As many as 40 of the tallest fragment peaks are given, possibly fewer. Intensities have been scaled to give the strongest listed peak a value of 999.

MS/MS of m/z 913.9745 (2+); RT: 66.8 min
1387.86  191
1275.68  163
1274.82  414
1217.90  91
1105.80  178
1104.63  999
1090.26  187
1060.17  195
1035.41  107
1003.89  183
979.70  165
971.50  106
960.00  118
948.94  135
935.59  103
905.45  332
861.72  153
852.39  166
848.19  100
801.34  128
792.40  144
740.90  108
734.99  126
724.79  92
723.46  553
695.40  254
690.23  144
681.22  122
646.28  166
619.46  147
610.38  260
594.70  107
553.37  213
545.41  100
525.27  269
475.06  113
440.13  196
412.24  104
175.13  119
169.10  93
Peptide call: GGSTHLGLPVFDTVAEAR 90%
Mods: none; Molecular formula: C80H127N23O26; Calculated monoisotopic mass: 1825.9323 Da; Explained intensity: 58%; Bonds covered: 6 of 17; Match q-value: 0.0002; From protein: Succinate--CoA ligase [ADP-forming] subunit alpha (sucD, A0AAX3WME1)
Annotated peaks:
mz,ion
1104.63,y10
723.46,b8
1274.82,y12
905.45,precursor-H2O++
525.27,a6
610.38,b7
695.40,a8
553.37,b6
440.13,b5
1387.86,y13
1105.80,y10 M+1
1275.68,y12 M+1
175.13,y1
412.24,a5
848.19,y16-H2O++
545.41,y5

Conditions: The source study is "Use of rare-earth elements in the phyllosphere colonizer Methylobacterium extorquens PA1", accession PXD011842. The sample comes from Methylorubrum extorquens PA1. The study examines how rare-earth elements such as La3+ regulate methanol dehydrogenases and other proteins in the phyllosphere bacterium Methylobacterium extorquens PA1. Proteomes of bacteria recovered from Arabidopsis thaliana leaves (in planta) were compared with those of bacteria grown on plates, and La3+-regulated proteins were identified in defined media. Experimental condition: strain: PA1; material: bacterial cells; setting: in planta (Arabidopsis thaliana phyllosphere). The proteins underwent trypsin digestion. Mass spectrometer Orbitrap Fusion, fragmentation HCD. Fragments were measured at unit resolution, so match them within 0.5 m/z.